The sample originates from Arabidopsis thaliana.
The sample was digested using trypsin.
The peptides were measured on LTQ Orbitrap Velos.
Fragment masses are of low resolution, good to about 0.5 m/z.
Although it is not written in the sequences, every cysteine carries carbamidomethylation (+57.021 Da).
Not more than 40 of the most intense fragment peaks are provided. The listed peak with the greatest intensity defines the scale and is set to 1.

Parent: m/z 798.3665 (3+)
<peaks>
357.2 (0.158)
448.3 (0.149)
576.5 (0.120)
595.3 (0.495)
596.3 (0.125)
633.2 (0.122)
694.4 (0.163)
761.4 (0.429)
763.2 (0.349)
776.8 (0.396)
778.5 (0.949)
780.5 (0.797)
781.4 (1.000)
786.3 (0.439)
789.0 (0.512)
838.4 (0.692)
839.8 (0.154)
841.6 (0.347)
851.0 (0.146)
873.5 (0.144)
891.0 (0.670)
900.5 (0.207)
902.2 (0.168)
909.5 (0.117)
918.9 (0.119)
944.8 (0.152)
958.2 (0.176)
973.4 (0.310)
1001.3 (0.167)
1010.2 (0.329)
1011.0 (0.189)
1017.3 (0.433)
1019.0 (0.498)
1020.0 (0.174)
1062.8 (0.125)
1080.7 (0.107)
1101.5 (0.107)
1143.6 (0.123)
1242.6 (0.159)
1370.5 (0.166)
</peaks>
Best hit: VSGLPDNDDDDVQNAGSVFSSVR, probability 90%
Modified residues: none | Elemental formula: C98H153N29O41 | Calculated mass: 2392.0779 Da | Error: -0.1 ppm | Explained intensity: 55% | Bond coverage: 11 of 22 | Neutral mass: 2392.078 Da
Annotated peaks: y4 at 448.3, y5 at 595.3, y6 at 694.4, y7 at 781.4, y8 at 838.4, y9 at 909.5, y11++ at 576.5, y19++ at 1019.0, b4 at 357.2, b11 at 1143.6, b12 at 1242.6, b13 at 1370.5, b15++ at 778.5, b19++ at 973.4, b20++ at 1017.3, b17-H2O++ at 841.6, b18-H2O++ at 891.0, y5 isotope at 596.3